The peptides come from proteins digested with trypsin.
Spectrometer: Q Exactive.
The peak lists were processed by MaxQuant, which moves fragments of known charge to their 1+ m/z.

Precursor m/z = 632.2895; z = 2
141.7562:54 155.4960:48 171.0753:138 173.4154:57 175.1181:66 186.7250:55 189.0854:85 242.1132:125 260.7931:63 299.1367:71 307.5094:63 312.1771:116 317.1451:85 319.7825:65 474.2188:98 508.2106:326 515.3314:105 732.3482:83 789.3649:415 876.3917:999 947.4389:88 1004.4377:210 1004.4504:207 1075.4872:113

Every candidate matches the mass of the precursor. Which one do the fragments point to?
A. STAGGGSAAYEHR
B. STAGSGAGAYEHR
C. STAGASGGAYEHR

It is C, STAGASGGAYEHR. b and y ions with a match: 8 for A, 9 for B and 11 for C.

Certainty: 0.99
Peak identities:
- 175.1181: y1
- 312.1771: y2
- 732.3482: y6
- 789.3649: y7
- 876.3917: y8
- 947.4389: y9
- 474.2188: y9^2
- 1004.4504: y10
- 1075.4872: y11
- 189.0854: b2
- 317.1451: b4
- 171.0753: b2-H2O
- 242.1132: b3-H2O
- 299.1367: b4-H2O